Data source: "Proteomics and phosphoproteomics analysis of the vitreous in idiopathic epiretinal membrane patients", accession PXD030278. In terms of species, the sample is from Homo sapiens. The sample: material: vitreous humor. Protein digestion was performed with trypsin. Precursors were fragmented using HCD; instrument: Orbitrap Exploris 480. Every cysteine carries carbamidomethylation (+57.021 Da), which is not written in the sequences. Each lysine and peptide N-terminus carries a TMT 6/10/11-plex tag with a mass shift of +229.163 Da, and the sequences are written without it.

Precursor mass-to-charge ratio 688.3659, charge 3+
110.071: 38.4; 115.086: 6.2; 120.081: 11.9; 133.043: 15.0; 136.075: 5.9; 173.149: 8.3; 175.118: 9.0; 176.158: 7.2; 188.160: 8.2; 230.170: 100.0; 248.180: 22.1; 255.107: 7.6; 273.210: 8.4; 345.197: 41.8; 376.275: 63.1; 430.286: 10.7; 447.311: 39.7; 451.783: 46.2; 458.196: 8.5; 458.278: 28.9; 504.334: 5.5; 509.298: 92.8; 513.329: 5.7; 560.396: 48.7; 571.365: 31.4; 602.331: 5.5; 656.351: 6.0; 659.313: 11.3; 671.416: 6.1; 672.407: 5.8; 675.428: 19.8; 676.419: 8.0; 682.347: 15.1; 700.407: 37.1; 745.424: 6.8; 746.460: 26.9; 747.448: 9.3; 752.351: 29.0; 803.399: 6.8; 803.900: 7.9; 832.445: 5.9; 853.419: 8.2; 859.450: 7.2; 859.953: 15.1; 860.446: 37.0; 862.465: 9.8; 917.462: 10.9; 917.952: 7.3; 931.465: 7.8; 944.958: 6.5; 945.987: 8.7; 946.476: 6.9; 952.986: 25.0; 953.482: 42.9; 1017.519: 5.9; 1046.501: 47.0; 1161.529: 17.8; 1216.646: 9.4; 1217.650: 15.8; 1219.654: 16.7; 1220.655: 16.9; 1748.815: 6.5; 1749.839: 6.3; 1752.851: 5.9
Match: DLLECADDRADLAK
Assignment confidence: confident
Modifications: only the fixed ones | Calculated mass: 2062.0770 Da | Error: -0.6 ppm | Matched intensity: 67% | Bonds covered: 13 of 13 | Termini: one end was not made by the enzyme
Fragment annotation:
- 230.170: intact tag
- 509.298: y7++
- 376.275: y1
- 560.396: y3
- 1046.501: b7
- 451.783: y6++
- 345.197: b1
- 447.311: y2
- 700.407: b4
- 860.446: b5
- 571.365: b3
- 752.351: b11++
- 458.278: b2
- 746.460: y5
- 675.428: y4
- 1161.529: b8
- 859.953: y13++
- 682.347: y10++
- 133.043: C(cam) immonium
- 659.313: b9++
- 430.286: a2
- 458.196: internal-ADDR
- 803.900: y12++ 13C
- 931.465: b6
- 803.399: y12++
- 832.445: a5
- 672.407: a4
- 602.331: y9++